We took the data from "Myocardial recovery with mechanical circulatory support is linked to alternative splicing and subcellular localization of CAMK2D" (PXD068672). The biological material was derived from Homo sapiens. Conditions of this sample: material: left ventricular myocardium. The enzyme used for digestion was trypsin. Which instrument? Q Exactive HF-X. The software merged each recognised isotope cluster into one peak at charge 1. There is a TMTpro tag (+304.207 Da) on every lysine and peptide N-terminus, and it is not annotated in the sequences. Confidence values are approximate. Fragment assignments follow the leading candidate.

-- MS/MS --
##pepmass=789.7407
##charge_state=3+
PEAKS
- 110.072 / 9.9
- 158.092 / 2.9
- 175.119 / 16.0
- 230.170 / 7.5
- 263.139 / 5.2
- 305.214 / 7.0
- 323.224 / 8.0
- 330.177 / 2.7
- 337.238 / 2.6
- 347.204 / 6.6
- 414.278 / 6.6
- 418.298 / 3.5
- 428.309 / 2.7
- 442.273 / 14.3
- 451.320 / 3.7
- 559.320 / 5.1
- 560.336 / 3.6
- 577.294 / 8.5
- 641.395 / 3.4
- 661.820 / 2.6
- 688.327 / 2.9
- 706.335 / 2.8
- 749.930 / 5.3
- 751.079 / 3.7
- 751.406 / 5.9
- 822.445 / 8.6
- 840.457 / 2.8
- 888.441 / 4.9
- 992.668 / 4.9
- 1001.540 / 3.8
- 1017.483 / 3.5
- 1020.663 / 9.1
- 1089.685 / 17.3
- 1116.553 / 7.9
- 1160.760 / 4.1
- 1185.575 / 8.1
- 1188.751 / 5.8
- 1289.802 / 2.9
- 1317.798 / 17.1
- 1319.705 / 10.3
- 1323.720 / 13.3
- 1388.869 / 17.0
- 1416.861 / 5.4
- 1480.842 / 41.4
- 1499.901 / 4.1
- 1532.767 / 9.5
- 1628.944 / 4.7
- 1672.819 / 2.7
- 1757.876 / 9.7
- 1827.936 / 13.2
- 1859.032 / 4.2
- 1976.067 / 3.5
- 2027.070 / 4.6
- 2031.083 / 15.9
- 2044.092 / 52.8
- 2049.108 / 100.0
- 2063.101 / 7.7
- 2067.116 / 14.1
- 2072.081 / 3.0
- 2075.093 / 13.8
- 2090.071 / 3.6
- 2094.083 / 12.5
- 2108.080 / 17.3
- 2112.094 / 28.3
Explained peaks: {"175.119": "y1", "347.204": "y3", "577.294": "y5", "706.335": "y6", "418.298": "b1", "337.238": "b3^2+", "1020.663": "b6", "158.092": "y1-NH3", "330.177": "y3-NH3", "688.327": "y6-H2O", "888.441": "y8-CH4SO", "1017.483": "y9-CH4SO", "1116.553": "y10-CH4SO", "1089.685": "b7-H3PO4", "1188.751": "b8-H3PO4", "1317.798": "b9-H3PO4", "1416.861": "b10-H3PO4", "992.668": "a6", "110.072": "immonium H", "305.214": "tag ion"}
What it could be:
1. LVRPLHS[+79.9663]VEVM[+15.9949]ETETAR: 0.99
Modified residues: phosphorylation on S7 and oxidation on M11
Mass error: +0.5 ppm
Share of listed intensity explained: 22%
Cleavages seen: 7 of 16
Source protein: Titin (TTN, Q8WZ42)
Taxon: Homo sapiens
Order not fixed by the main ion series: V2-R3, P4-H6, S7-M11, T13-E14, T15-A16